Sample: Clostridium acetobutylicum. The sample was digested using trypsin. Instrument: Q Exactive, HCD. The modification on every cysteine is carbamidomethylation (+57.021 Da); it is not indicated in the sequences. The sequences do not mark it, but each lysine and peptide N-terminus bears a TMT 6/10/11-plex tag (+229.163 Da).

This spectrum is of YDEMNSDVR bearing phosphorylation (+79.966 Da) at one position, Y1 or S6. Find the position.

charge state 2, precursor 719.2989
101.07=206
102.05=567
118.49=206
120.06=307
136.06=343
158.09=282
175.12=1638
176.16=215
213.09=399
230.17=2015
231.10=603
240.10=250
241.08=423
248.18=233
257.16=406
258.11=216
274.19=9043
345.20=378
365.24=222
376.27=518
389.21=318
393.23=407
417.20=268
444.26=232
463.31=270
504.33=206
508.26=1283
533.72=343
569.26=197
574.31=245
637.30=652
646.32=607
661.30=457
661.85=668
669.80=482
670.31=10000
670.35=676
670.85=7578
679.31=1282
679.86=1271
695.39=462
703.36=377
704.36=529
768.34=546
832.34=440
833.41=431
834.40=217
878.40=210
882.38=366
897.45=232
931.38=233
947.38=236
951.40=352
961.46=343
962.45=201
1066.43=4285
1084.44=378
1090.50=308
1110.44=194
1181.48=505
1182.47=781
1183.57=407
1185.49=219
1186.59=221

Ion(s) b2 at 508.26, b3 at 637.30 and b4 at 768.34: match for S6, no match for Y1. S6 bears the modification, and the peptide is YDEMNS(+79.97)DVR.

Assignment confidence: confident
Fragment assignments: 175.12 y1, 274.19 y2, 389.21 y3, 393.23 b1, 508.26 b2, 637.30 b3, 768.34 b4, 882.38 b5, 158.09 y1-NH3, 257.16 y2-NH3, 947.38 y8-H3PO4, 951.40 b6-H3PO4, 1066.43 b7-H3PO4, 365.24 a1, 670.31 precursor-H3PO4++, 102.05 immonium E, 230.17 whole tag